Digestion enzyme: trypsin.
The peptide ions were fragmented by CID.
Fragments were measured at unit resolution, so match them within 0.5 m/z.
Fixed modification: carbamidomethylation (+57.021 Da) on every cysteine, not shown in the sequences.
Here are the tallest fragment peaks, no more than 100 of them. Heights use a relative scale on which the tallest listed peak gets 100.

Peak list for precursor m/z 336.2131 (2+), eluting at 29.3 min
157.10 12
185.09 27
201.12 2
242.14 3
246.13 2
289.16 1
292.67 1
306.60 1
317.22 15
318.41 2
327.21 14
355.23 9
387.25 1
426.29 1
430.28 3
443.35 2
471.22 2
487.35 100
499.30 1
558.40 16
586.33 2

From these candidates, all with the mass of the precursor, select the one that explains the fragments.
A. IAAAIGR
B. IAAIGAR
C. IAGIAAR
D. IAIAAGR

Select C (IAGIAAR). Matched b and y ions: 4 for A, 5 for B, 9 for C and 3 for D.

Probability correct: 99%
Marked peaks: 157.10 -> a2 or y1-18 | 185.09 -> b2 | 242.14 -> b3 | 246.13 -> y2 | 317.22 -> y3 | 327.21 -> p-18^2+ | 355.23 -> b4 | 426.29 -> b5 | 430.28 -> y4 | 487.35 -> y5 | 558.40 -> y6